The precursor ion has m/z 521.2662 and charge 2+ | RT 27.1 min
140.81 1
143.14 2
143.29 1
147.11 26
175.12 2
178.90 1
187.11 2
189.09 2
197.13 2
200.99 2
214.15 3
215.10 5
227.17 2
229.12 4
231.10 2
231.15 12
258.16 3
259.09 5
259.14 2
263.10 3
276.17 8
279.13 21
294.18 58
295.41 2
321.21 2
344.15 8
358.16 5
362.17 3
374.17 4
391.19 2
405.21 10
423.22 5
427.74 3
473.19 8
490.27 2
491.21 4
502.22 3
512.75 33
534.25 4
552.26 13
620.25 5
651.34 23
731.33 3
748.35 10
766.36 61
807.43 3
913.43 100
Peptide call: KFDVEEFK
Posterior probability: 99%
Modified residues: none | Theoretical neutral mass: 1040.5179 Da | Precursor error: -0.0 ppm | Cleavages seen: 7 of 7 | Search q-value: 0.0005 | Stretches of unproven order: none
Fragment annotation:
- y1+, 147.11
- y2+, 294.18
- y3+, 423.22
- y4+, 552.26
- y5+, 651.34
- y6+, 766.36
- y7+, 913.43
- b2+, 276.17
- b3+, 391.19
- b4+, 490.27
- b6+, 748.35
- y3-H2O+, 405.21
- y4-H2O+, 534.25
- b2-H2O+, 258.16
- b2-NH3+, 259.14
- b3-NH3+, 374.17
- b6-NH3+, 731.33
- p-NH3++, 512.75
- int. DV-CO, 187.11
- int. DV, 215.10
- int. VE, 229.12
- int. EE-CO, 231.10
- int. EE, 259.09
- int. FD, 263.10
- int. DVE, 344.15
- int. VEE, 358.16
- int. FDV, 362.17
- int. DVEE, 473.19
- int. FDVE, 491.21

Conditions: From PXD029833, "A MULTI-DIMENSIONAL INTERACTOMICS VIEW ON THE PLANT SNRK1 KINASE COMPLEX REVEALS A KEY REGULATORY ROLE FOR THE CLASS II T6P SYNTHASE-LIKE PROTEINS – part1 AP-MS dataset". The biological source of the sample is Arabidopsis thaliana. Digestion was done with trypsin.